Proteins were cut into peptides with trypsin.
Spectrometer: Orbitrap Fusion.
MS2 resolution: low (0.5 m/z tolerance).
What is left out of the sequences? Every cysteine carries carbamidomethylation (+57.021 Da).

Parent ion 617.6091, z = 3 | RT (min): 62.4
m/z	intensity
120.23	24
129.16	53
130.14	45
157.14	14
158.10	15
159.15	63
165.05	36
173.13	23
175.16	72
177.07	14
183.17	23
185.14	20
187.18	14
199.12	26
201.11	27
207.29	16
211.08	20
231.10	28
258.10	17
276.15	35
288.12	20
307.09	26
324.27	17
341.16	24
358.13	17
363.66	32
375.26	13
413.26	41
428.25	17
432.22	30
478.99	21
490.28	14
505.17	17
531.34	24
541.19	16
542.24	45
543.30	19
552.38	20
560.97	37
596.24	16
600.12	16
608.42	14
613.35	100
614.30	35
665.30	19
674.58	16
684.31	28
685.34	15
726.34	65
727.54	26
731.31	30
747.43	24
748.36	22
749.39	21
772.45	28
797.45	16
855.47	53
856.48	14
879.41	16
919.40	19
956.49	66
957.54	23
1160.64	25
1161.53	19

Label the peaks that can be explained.
y1 +R (175.16), y3 +HT (413.26), y3^2+ (207.29), y4 +E (542.24), y5 +A (613.35), y6 +L (726.34), y6^2+ (363.66), y7 +E (855.47), y7^2+ (428.25), y8 +T (956.49), y8^2+ (478.99), y9^2+ +F (552.38), y10 +G (1160.64), b4 (505.17), y1-18 (157.14), y1-17 (158.10), b2-18 or y2-18 (258.10), y2 or b2 (276.15), b6-17 or y12^2+ (731.31), imm W (159.15), y4 isotope (543.30), y5 isotope (614.30), y6 isotope (727.54), y7 isotope (856.48), y8 isotope (957.54), y10 isotope (1161.53)

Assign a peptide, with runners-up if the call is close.
M(ox)QDNWGFTELAEHTR
Estimated probability: 0.99
Other candidates: nothing close

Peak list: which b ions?
b4.